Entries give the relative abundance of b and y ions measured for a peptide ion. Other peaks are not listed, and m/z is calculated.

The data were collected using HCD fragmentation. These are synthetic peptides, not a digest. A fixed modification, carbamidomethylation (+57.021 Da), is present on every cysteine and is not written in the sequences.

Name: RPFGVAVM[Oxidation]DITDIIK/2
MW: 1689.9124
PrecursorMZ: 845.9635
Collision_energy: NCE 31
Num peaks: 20
147.11 70 y1
254.16 8 b2
260.20 65 y2
373.28 33 y3
488.31 6 y4
495.25 36 b9^2+
551.79 18 b10^2+
557.32 19 b5
589.36 10 y5
602.31 11 b11^2+
659.83 100 b12^2+
702.44 10 y6
716.37 20 b13^2+
727.42 9 b7
817.47 10 y7
874.46 9 b8
989.49 45 b9
1318.65 65 b12
1431.73 34 b13
1544.81 23 b14

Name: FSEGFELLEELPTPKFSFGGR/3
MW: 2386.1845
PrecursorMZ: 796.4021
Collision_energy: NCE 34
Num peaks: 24
175.12 24 y1
235.11 25 b2
364.15 4 b3
421.17 8 b4
448.24 13 y8^2+
523.26 8 y5
547.29 14 y10^2+
603.84 10 y11^2+
668.36 10 y12^2+
670.33 13 y6
732.88 24 y13^2+
789.42 30 y14^2+
845.96 17 y15^2+
859.44 5 b15^2+
895.48 27 y8
910.48 17 y16^2+
996.53 6 y9
1012.53 12 y18^2+
1077.05 6 y19^2+
1093.58 100 y10
1206.66 13 y11
1335.71 9 y12
1464.75 12 y13
1577.83 6 y14

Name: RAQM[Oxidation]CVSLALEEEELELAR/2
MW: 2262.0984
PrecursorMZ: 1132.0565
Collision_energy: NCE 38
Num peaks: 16
175.12 100 y1
246.16 8 y2
359.24 99 y3
488.28 9 y4
517.25 23 b9^2+
601.37 67 y5
730.41 42 y6
831.88 7 b14^2+
859.45 37 y7
962.45 14 b8
988.49 38 y8
1117.54 11 y9
1146.58 10 b10
1230.62 8 y10
1301.66 26 y11
1501.77 14 y13

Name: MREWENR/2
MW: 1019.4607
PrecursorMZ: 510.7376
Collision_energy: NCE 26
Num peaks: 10
175.12 21 y1
288.15 10 b2
289.16 100 y2
417.19 14 b3
418.20 7 y3
603.27 6 b4
604.28 21 y4
732.31 100 b5
733.33 56 y5
846.36 25 b6